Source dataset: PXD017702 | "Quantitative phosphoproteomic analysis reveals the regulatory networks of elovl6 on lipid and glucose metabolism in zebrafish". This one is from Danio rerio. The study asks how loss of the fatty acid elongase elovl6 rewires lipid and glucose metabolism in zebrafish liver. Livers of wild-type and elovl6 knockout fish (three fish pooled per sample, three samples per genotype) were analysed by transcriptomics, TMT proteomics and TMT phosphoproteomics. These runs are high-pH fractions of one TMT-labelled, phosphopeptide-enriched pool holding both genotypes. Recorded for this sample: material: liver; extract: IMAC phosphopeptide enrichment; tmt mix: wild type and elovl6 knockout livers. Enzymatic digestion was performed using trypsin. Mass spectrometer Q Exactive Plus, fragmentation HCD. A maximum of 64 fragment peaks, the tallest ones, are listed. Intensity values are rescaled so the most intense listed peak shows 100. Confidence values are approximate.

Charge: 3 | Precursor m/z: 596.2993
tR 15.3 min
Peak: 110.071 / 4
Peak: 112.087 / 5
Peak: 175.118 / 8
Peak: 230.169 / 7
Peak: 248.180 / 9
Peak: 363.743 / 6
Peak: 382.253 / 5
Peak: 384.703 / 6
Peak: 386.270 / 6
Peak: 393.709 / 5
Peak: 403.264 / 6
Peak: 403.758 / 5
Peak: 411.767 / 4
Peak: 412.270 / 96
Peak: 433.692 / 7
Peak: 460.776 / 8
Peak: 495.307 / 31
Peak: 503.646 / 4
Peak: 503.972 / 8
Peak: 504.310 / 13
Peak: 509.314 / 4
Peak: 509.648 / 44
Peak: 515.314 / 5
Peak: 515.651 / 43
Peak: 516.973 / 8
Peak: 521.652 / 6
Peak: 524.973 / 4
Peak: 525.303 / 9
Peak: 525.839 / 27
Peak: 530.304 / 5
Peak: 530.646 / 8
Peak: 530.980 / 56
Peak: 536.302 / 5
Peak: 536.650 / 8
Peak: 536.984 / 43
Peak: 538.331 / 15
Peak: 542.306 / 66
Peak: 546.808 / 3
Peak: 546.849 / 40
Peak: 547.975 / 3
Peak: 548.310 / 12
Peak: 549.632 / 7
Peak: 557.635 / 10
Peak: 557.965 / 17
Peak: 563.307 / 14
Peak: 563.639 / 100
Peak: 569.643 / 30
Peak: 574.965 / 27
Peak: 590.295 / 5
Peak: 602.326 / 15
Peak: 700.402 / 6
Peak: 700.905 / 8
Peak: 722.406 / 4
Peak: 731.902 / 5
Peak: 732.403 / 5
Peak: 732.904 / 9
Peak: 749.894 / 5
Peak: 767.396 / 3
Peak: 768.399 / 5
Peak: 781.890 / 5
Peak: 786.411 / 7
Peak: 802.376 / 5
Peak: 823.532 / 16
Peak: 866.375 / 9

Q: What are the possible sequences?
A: [+229.1629]-RM[+15.9949]S[+79.9663]PS[+79.9663]PPPK[+229.1629]R
Confidence in the match: very high, 98%
Competing matches: none

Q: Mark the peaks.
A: {"112.087": "imm(R-17)", "175.118": "y1", "230.169": "cleaved tag", "363.743": "y4^2+", "386.270": "b1", "403.758": "y5-17^2+", "412.270": "y5^2+", "433.692": "b5-98^2+", "495.307": "y7-98^2+", "563.639": "p-98^3+", "574.965": "p-64^3+", "590.295": "p-18^3+", "602.326": "b3-98", "823.532": "y5", "866.375": "b5-98"}

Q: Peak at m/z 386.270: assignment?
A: The peak at m/z 386.270 is assigned to b1, which represents the first residue (R), charge 1+.

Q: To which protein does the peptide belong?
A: Serine/arginine repetitive matrix protein 1 (srrm1, E7F1X7), residues 586 to 595.

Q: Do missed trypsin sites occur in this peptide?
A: 2 (after R1 and K9).